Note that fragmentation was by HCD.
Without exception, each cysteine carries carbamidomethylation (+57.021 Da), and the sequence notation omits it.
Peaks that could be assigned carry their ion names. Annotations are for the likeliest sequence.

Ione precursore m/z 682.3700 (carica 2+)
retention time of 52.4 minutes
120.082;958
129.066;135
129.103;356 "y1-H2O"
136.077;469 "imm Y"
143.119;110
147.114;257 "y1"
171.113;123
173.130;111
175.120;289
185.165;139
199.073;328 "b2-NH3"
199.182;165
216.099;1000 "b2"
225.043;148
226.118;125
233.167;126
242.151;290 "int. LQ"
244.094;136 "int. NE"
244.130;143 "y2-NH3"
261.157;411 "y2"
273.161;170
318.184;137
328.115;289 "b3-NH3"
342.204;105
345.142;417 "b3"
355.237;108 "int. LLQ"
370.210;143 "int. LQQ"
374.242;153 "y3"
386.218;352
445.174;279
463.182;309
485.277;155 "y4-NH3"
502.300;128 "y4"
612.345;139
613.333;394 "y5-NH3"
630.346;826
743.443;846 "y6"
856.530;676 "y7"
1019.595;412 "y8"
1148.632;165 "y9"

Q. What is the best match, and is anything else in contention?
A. TNEYLLQQLNK [0.99]

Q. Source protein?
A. Leucine-rich repeat-containing protein 36 (LRRC36, Q1X8D7), residues 687 to 697.

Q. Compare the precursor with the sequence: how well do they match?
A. A theoretical m/z of 682.3644 puts the error at +8.1 ppm.

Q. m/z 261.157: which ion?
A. m/z 261.157, ion y2, the last 2 residues (NK), charge 1+.